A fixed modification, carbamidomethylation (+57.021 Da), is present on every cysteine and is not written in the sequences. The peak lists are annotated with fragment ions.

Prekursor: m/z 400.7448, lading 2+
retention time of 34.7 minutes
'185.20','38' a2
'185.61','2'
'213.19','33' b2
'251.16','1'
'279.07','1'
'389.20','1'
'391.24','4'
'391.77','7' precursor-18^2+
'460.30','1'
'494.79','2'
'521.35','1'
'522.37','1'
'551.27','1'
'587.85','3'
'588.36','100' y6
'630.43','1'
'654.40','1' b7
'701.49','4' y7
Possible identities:
- VIGAALEK 0.98
PTMs: none
Chemical formula: C36H65N9O11
Error: -6.6 ppm
Intensity explained: 90%
Cleavages seen: 3 of 7
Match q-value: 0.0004
Precursor neutral mass: 799.475 Da
Order not fixed by the main ion series: G3-E7

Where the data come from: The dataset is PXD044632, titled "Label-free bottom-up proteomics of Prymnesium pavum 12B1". The specimen is from Prymnesium parvum. Sample details: strain: 12B1; material: lyophilized cell pellet; extract: tryptic peptides (urea/SDS lysate). The protease used was trypsin. Fragmentation was carried out by CID, with Orbitrap Fusion as the instrument. The fragment scans are low resolution (about ±0.5 m/z).